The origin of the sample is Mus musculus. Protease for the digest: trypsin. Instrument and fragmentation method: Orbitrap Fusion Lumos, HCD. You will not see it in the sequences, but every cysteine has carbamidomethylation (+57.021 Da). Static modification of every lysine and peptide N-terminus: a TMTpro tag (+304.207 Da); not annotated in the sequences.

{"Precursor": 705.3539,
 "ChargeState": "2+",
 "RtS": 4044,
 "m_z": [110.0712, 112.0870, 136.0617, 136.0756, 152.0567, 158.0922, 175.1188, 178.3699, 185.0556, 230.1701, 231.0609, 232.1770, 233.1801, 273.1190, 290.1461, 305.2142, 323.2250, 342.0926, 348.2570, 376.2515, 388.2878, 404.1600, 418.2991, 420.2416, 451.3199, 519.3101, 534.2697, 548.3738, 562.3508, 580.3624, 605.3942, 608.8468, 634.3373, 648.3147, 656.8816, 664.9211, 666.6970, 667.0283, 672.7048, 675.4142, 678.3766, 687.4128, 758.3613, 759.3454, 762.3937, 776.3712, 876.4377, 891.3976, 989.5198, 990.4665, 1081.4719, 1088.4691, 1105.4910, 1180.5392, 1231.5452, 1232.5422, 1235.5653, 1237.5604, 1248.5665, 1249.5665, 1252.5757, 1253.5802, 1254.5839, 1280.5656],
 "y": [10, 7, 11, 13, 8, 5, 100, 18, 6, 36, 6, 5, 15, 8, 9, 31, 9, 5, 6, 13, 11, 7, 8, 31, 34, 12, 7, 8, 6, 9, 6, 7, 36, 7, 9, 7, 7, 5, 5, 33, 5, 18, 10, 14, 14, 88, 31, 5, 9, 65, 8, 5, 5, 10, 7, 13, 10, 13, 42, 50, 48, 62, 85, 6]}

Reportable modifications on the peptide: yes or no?
No reportable modification.

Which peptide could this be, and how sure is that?
DVDQNLMDR
Chance of being right: 0.99

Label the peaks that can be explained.
175.1188 y1; 776.3712 y6; 990.4665 y8; 634.3373 b3; 876.4377 b5; 305.2142 cleaved tag; 420.2416 b1; 762.3937 b4; 759.3454 y6-NH3; 519.3101 b2; 758.3613 y6-H2O; 290.1461 y2; 989.5198 b6; 273.1190 y2-NH3; 404.1600 y3-NH3; 534.2697 y4; 648.3147 y5; 112.0870 imm R-NH3; 891.3976 y7; 158.0922 y1-NH3

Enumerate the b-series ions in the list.
b1, b2, b3, b4, b5 and b6.

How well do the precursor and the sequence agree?
m/z (calc) = 705.3543; error = -0.6 ppm.

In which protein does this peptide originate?
Laminin subunit gamma-1 (Lamc1, P02468), residues 1092 to 1100.